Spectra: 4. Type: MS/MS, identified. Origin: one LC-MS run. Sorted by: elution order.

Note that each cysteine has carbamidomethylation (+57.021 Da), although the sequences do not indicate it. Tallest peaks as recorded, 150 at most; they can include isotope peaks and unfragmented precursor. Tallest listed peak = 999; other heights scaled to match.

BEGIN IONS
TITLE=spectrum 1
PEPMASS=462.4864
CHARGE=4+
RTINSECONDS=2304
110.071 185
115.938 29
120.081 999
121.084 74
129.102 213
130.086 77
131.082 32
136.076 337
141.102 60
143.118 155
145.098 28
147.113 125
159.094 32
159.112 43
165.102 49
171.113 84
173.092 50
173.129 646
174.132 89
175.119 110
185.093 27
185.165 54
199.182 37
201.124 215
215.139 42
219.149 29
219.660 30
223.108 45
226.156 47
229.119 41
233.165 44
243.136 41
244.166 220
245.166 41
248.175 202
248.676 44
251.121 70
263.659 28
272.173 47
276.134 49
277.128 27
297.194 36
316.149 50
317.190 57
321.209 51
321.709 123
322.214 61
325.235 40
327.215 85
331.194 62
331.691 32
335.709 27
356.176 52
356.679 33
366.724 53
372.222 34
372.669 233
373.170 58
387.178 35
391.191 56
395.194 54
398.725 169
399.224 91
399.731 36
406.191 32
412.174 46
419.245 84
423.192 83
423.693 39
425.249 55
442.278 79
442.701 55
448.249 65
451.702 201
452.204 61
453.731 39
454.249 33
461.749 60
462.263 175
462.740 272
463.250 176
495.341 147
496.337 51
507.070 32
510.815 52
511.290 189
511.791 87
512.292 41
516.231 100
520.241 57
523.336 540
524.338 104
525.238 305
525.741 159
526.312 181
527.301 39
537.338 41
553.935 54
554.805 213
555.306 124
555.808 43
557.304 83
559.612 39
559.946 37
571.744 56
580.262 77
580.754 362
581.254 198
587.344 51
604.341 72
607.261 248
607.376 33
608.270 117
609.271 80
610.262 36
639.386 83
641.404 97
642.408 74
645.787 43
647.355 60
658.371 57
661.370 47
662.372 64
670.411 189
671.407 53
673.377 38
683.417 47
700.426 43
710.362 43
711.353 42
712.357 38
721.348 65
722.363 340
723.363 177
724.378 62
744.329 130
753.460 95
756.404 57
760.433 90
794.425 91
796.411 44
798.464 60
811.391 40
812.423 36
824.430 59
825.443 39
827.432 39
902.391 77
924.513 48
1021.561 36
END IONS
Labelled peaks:
y1+	175.119
y3+	391.191
y4+	520.241
y6+	744.329
y6++	372.669
y7++	423.192
y8+	902.391
y8++	451.702
y9++	525.238
y14+++	559.612
b2+	171.113
b3+	327.215
b5+	523.336
b6+	670.411
b6++	335.709
b7+	798.464
y8-H2O++	442.701
y9-H2O++	516.231
y10-H2O++	580.262
y10-NH3++	580.754
a2+	143.118
a5+	495.341
a6+	642.408
imm(H)	110.071
imm(F)	120.081
imm(F) isotope	121.084
y6++ isotope	373.170
y7++ isotope	423.693
y8++ isotope	452.204
b5+ isotope	524.338
y9++ isotope	525.741
y14+++ isotope	559.946
y10-NH3++ isotope	581.254
What it could be: {"GLRPVFQFGTHSESER": "very strong"}

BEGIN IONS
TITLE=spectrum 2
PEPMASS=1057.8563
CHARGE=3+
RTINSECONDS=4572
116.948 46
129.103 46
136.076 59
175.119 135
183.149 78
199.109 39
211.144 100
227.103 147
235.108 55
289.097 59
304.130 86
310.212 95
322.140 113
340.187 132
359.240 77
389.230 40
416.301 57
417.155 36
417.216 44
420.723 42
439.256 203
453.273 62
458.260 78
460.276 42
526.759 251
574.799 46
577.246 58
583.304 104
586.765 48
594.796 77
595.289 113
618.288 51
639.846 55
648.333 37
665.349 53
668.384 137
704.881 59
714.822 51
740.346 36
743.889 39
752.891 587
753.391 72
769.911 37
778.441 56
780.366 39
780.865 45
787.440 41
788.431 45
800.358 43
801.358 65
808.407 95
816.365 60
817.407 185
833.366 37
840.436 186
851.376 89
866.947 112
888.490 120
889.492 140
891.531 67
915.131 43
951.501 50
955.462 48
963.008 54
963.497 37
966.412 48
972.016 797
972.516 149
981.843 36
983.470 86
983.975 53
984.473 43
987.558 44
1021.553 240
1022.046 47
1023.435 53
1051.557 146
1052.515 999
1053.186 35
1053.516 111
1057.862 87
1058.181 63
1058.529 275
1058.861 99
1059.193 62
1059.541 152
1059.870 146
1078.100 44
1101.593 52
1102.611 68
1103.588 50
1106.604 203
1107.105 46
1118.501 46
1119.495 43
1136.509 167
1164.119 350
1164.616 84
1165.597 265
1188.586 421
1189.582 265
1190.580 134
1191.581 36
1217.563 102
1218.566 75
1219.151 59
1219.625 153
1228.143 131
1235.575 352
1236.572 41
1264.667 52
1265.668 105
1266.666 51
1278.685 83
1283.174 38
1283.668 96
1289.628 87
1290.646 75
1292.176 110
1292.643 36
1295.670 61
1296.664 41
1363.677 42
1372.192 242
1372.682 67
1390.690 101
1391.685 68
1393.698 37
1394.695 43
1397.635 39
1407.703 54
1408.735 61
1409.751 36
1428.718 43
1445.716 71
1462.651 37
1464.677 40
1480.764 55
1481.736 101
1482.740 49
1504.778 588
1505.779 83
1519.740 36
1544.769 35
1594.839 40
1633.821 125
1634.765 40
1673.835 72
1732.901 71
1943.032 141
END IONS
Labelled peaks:
y4+	460.276
y10+	1188.586
y10++	594.796
y11+	1289.628
y12+	1390.690
y13+	1519.740
y14+	1634.765
b4+	458.260
b10+	1051.557
b11++	574.799
b12+	1295.670
b12++	648.333
b13+	1408.735
b13++	704.881
b22++	1235.575
y1-H2O+	129.103
b18-H2O++	983.470
b18-H2O++ isotope	983.975
b18-H2O++ 2nd isotope	984.473
y10+ isotope	1189.582
y10+ 2nd isotope	1190.580
y10+ 3rd isotope	1191.581
b12+ isotope	1296.664
y12+ isotope	1391.685
What it could be: {"KLESPPPSTNPFLEDETTPEMEELALEK": "strong"}

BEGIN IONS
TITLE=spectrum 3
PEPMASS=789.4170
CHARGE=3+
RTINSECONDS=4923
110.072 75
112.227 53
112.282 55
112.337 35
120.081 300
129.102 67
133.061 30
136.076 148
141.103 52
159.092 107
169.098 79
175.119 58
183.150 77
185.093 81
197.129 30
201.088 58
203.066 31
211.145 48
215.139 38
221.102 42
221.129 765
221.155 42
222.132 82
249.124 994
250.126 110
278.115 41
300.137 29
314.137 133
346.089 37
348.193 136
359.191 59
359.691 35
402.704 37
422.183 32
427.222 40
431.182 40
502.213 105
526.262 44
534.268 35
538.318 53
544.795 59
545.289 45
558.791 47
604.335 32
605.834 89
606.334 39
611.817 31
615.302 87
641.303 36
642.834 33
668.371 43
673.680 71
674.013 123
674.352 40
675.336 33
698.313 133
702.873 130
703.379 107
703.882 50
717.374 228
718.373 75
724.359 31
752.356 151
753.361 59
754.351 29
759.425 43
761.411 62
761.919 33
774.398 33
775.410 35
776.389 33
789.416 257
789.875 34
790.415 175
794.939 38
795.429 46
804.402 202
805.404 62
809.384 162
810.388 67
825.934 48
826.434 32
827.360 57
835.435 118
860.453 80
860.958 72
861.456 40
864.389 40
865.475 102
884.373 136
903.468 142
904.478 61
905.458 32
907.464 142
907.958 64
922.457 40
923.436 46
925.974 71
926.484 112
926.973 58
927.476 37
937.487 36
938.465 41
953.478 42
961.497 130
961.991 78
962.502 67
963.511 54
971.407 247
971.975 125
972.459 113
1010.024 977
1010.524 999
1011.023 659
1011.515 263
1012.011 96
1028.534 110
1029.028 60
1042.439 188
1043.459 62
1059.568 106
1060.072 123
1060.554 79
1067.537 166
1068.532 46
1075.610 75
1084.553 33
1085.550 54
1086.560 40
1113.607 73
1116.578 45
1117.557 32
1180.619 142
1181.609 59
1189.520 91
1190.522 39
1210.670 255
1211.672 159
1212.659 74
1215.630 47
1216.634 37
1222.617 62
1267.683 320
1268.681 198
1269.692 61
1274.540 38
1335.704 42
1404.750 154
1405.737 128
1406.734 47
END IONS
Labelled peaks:
y1+	175.119
y3+	422.183
y6+	717.374
y6++	359.191
y7+	804.402
y7++	402.704
y8+	903.468
y10+	1113.607
y11+	1210.670
y11++	605.834
y12+	1267.683
y13+	1404.750
y13++	702.873
y14++	759.425
y15++	794.939
y16++	860.453
y17++	925.974
y18++	961.497
y19++	1010.024
y19+++	673.680
y20++	1059.568
b2+	249.124
b3+	348.193
a2+	221.129
precursor+++	789.416
PA-CO internal	141.103
PA internal	169.098
PI-CO internal	183.150
SP internal	185.093
VP internal	197.129
PI internal	211.145
PAM internal	300.137
PAMM internal	431.182
PAMMA internal	502.213
PAMMAI internal	615.302
imm(H)	110.072
imm(F)	120.081
a2+ isotope	222.132
b2+ isotope	250.126
y6++ isotope	359.691
y11++ isotope	606.334
y19+++ isotope	674.013
y19+++ 2nd isotope	674.352
y13++ isotope	703.379
y13++ 2nd isotope	703.882
y6+ isotope	718.373
y7+ isotope	805.404
y16++ isotope	860.958
y16++ 2nd isotope	861.456
y8+ isotope	904.478
y17++ isotope	926.484
y18++ isotope	961.991
y19++ isotope	1010.524
y19++ 2nd isotope	1011.023
y20++ isotope	1060.072
y11+ isotope	1211.672
y12+ isotope	1268.681
y12+ 2nd isotope	1269.692
What it could be: {"TFVPAMMAIHGPPIVSPVVCSR": "strong"}
Likely co-fragmented peptide: KGTAVFWYNLFASGEGDYSTR (3+), giving y4+ 526.262, y6+ 698.313, y7+ 827.360, y8+ 884.373, y9+ 971.407, y10+ 1042.439, b9+ 1067.537, b10+ 1180.619, y11+ 1189.520

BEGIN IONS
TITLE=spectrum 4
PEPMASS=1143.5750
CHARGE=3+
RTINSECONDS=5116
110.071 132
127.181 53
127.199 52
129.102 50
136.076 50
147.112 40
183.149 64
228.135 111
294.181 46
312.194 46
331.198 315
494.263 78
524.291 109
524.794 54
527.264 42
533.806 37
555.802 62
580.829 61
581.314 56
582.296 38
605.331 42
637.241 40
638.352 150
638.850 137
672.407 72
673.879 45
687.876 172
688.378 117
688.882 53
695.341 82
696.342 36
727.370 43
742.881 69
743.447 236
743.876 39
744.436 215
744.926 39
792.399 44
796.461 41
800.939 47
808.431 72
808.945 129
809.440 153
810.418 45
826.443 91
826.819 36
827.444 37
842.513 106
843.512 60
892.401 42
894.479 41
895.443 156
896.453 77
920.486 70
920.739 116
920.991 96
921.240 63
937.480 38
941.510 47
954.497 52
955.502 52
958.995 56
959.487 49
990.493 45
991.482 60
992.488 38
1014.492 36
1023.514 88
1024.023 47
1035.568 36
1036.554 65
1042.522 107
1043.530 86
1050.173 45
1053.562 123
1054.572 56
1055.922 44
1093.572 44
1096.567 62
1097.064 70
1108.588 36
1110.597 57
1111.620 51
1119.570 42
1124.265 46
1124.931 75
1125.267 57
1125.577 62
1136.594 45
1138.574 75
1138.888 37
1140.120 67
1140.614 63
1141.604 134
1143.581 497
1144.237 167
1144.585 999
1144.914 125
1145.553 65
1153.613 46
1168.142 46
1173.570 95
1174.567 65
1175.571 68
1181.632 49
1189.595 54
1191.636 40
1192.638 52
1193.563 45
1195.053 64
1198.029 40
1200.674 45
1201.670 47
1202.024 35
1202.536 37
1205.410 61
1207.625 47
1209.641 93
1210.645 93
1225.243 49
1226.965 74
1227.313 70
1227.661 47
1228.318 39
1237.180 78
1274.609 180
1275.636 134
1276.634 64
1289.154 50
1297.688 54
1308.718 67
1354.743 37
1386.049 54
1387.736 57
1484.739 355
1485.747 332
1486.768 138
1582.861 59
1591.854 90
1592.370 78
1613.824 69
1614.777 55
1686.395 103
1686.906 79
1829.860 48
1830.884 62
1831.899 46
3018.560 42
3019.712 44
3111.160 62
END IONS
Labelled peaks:
y1+	147.112
y3+	331.198
y4+	494.263
y6+	695.341
y7+	808.431
y8+	895.443
y9+	1042.522
y10+	1173.570
y11+	1274.609
y13+	1484.739
y13++	742.881
y16+	1829.860
y29++	1614.777
b7+	727.370
b8+	826.443
b9+	954.497
b10+	1053.562
b11+	1110.597
b12+	1209.641
b13+	1308.718
y1-H2O+	129.102
b6-H2O+	581.314
b6-NH3+	582.296
b9-NH3+	937.480
b10-H2O+	1035.568
b10-NH3+	1036.554
b11-NH3+	1093.572
b12-H2O+	1191.636
b12-NH3+	1192.638
PIT-H2O internal	294.181
PIT internal	312.194
imm(Y)	136.076
y6+ isotope	696.342
b8+ isotope	827.444
y8+ isotope	896.453
b9+ isotope	955.502
y9+ isotope	1043.530
b10+ isotope	1054.572
y10+ isotope	1174.567
y10+ 2nd isotope	1175.571
b12+ isotope	1210.645
y13+ isotope	1485.747
What it could be: {"LSVGNQQVQVGVVQYSEEPITMFSLNSYPSK": "very strong"}

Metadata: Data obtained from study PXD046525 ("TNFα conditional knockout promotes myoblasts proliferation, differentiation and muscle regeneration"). The sample was obtained from Mus musculus. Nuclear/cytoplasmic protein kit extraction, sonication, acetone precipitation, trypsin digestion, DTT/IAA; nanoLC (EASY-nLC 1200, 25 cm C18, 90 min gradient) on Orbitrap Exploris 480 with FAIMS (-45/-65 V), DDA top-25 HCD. The sample: material: primary myoblasts; genotype: floxed control (Tnf flox); time: 2 days differentiation; extract: nuclear protein fraction. The enzyme used for digestion was trypsin. Instrument: Orbitrap Exploris 480, HCD.